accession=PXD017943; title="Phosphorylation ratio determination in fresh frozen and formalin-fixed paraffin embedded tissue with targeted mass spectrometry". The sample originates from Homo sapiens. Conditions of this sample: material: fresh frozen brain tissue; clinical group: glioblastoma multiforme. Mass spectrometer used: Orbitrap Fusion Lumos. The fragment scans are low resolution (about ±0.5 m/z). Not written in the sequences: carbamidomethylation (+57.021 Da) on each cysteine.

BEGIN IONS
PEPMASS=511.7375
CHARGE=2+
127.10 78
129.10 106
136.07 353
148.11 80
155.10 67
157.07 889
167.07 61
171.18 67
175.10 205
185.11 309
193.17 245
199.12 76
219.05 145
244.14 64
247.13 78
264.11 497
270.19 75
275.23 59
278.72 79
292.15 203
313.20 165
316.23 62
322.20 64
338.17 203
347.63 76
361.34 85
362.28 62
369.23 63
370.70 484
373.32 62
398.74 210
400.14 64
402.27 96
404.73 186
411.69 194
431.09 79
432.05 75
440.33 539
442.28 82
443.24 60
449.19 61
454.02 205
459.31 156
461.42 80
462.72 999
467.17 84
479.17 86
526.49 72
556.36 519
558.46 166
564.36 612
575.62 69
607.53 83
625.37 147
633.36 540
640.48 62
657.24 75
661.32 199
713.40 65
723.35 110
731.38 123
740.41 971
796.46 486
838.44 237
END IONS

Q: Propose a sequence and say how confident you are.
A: AIDS(ph)PGGAVR
Confidence: 99%

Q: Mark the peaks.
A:
* 175.10 = y1
* 402.27 = y4
* 459.31 = y5
* 556.36 = y6
* 278.72 = y6^2
* 723.35 = y7
* 838.44 = y8
* 185.11 = b2
* 467.17 = b4
* 564.36 = b5
* 442.28 = y5-NH3
* 625.37 = y7-H3PO4
* 313.20 = y7-H3PO4^2
* 740.41 = y8-H3PO4
* 370.70 = y8-H3PO4^2
* 167.07 = b2-H2O
* 369.23 = b4-H3PO4
* 449.19 = b4-H2O
* 731.38 = b8-H2O
* 157.07 = a2 or y1-H2O
* 462.72 = parent-H3PO4^2